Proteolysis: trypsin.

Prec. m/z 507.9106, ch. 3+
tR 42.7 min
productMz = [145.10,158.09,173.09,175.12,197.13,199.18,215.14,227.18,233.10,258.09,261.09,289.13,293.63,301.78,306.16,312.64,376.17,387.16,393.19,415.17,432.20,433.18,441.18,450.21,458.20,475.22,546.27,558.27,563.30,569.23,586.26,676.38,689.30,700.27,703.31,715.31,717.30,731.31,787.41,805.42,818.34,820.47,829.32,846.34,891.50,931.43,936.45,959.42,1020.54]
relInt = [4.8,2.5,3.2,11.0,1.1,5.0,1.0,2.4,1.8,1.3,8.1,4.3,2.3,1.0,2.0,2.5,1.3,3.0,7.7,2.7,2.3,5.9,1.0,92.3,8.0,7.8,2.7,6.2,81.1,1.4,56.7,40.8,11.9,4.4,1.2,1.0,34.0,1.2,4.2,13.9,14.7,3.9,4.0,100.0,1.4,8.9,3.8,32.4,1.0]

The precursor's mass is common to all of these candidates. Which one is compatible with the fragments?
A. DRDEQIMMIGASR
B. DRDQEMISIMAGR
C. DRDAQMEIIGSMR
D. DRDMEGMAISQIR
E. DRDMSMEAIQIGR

The answer is DRDAQMEIIGSMR, option C.

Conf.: 0.99
Annotated peaks:
mz,ion
175.12,y_1+
306.16,y_2+
393.19,y_3+
450.21,y_4+
563.30,y_5+
676.38,y_6+
805.42,y_7+
387.16,b_3+
458.20,b_4+
586.26,b_5+
293.63,b_5++
717.30,b_6+
846.34,b_7+
959.42,b_8+
158.09,y_1-NH3+
289.13,y_2-NH3+
376.17,y_3-NH3+
432.20,y_4-H2O+
433.18,y_4-NH3+
546.27,y_5-NH3+
787.41,y_7-H2O+
441.18,b_4-NH3+
569.23,b_5-NH3+
700.27,b_6-NH3+
829.32,b_7-NH3+
558.27,a_5+
689.30,a_6+
818.34,a_7+
931.43,a_8+
199.18,int II-CO
227.18,int II
233.10,int ME-CO
261.09,int ME